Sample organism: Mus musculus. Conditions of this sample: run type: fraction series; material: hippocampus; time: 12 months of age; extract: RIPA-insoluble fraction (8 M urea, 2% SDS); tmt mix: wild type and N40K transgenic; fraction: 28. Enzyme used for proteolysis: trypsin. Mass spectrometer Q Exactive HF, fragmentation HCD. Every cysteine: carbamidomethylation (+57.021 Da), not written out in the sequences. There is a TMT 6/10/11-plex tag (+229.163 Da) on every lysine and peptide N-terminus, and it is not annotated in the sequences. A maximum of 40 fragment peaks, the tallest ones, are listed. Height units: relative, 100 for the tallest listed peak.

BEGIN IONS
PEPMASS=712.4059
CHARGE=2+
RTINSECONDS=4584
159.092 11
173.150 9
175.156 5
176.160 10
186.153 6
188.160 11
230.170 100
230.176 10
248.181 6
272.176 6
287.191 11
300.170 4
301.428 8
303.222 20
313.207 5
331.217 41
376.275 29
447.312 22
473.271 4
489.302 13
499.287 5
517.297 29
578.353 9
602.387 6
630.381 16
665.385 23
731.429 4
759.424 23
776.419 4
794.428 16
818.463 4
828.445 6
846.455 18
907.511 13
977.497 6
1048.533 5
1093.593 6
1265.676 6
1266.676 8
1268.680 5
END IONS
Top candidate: TWLESMAK (firm)
Molecular formula: C59[13C]8H108N12[15N]2O17S; Calculated monoisotopic mass: 1422.7947 Da; Mass error: +1.8 ppm; Explained intensity: 81%; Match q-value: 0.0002; Taxon: Mus musculus; Neutral mass: 1422.797 Da
Assigned peaks: 376.275 [y1]; 447.312 [y2]; 578.353 [y3]; 665.385 [y4]; 794.428 [y5]; 907.511 [y6]; 1093.593 [y7]; 331.217 [b1]; 517.297 [b2]; 630.381 [b3]; 759.424 [b4]; 846.455 [b5]; 977.497 [b6]; 1048.533 [b7]; 776.419 [y5-18]; 499.287 [b2-18]; 828.445 [b5-18]; 303.222 [a1]; 489.302 [a2]; 602.387 [a3]; 731.429 [a4]; 818.463 [a5]; 272.176 [WL-28 internal]; 300.170 [WL internal]; 159.092 [immonium W]; 230.170 [intact tag]